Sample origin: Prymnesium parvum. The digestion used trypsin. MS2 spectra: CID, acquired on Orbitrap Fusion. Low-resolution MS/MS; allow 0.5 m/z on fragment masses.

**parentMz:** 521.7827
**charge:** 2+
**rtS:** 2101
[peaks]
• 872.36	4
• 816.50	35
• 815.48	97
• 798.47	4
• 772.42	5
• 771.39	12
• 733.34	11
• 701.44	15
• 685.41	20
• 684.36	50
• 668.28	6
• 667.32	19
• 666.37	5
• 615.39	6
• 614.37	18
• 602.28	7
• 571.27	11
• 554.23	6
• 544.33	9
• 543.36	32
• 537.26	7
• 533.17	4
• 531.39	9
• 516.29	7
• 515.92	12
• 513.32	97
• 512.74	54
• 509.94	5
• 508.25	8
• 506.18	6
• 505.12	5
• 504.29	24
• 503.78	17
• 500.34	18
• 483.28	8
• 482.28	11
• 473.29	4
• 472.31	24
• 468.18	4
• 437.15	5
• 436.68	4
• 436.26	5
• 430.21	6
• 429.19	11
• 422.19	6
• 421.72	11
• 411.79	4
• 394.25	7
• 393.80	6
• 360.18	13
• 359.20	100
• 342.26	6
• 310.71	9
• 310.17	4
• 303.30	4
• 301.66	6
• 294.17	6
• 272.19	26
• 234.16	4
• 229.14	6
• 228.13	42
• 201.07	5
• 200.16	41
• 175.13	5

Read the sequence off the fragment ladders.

Precursor at m/z 521.7827 and 2+, hence neutral mass 1041.551 Da.

y series (read from the C-terminus; start 19.018, water plus a proton):
y1 175.13: +156.11 = R
y2 272.19: +97.06 = P
y3 359.20: +87.01 = S
y4 472.31: +113.11 = L/I
y5 543.36: +71.05 = A
y6 614.37: +71.01 = A
y7 701.44: +87.07 = S
y8 815.48: +114.04 = N
Mass difference, last y ion to MH+: 227.08 = tentatively A + R, or K/Q + V, or L/I + N, order unknown

b series, N-terminal end first, starting from the mass of a proton (1.007):
b2 228.13: +227.12 = tentatively A + R, or K/Q + V, or L/I + N, order unknown
b4 429.19: +201.06 = tentatively N + S, order unknown
b5 500.34: +71.15 = A
b6 571.27: +70.93 = A
b7 684.36: +113.09 = L/I
b8 771.39: +87.03 = S
The last b ion falls 253.16 short of MH+ minus water, which corresponds to tentatively P + R, order unknown

Partial sequence: (227.12 Da)NSAALSPR. I and L are not distinguished.

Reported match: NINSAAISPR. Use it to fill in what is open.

Gap 227.12 -> NI (227.127)
Peptide mass: 1041.557 Da (calculated).

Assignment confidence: 99%
Peak labels:
175.13	y1
272.19	y2
359.20	y3
472.31	y4
543.36	y5
614.37	y6
701.44	y7
815.48	y8
228.13	b2
429.19	b4
500.34	b5
571.27	b6
684.36	b7
771.39	b8
798.47	y8-17
482.28	b5-18
554.23	b6-17
666.37	b7-18
667.32	b7-17
200.16	a2
512.74	p-18^2+
360.18	y3 isotope
473.29	y4 isotope
544.33	y5 isotope
615.39	y6 isotope
668.28	b7-17 isotope
685.41	b7 isotope
772.42	b8 isotope
816.50	y8 isotope